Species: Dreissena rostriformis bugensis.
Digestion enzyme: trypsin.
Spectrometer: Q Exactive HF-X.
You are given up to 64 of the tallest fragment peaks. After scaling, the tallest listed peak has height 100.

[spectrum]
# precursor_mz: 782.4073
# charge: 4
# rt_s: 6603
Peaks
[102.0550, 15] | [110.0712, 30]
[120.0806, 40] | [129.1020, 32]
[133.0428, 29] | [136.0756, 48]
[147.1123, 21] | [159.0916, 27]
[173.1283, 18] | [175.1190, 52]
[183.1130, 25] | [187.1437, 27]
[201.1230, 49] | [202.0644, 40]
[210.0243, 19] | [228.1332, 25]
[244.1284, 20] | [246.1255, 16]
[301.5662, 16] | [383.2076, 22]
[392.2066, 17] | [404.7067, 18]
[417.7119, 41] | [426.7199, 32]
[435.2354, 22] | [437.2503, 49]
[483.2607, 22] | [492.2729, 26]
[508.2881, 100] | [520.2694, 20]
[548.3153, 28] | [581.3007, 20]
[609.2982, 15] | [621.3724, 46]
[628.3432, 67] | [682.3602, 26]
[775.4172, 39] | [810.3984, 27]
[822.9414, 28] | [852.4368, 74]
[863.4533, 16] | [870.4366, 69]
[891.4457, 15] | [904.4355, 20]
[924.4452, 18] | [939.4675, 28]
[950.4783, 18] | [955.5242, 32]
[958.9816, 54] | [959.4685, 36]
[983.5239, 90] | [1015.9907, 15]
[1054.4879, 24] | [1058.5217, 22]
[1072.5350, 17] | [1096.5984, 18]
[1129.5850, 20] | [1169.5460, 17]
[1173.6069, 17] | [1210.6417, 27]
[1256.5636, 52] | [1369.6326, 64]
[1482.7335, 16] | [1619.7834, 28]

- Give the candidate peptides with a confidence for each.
  NTRPVNTSILNPTVHILSDDSAC[Carbamidomethyl]IAYVR, 99%

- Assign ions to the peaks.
  175.12 y1+, 437.25 y3+, 508.29 y4+, 621.37 y5+, 852.44 y7+, 426.72 y7++, 939.47 y8+, 1054.49 y9+, 1169.55 y10+, 1256.56 y11+, 1369.63 y12+, 1482.73 y13+, 1619.78 y14+, 810.40 y14++, 958.98 y17++, 1015.99 y18++, 1072.54 y19++, 682.36 b6+, 392.21 b7++, 870.44 b8+, 983.52 b9+, 492.27 b9++, 1096.60 b10+, 1210.64 b11+, 822.94 b15++, 1173.61 b22++, 950.48 y17-NH3++, 383.21 b7-H2O++, 483.26 b9-H2O++, 1129.59 b21-NH3++, 955.52 a9+, 173.13 int SI-CO, 183.11 int SI-H2O, 201.12 int SI, 228.13 int LN, 435.24 int PTVH, 548.32 int PTVHI, 110.07 imm(H), 133.04 imm(C(cam)), 136.08 imm(Y)

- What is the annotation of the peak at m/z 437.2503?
  Peak m/z 437.2503 -> y3+: the last 3 residues (YVR), charge 1+.

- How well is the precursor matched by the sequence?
  Calculation gives m/z 782.4055, hence an error of +2.3 ppm.

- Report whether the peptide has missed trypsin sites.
  Missed sites: 0.

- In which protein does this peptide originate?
  Calcium/calmodulin-dependent protein kinase II association-domain domain-containing protein (DPMN_037043, A0A9D4MBW7, Dreissena polymorpha), residues 162 to 189.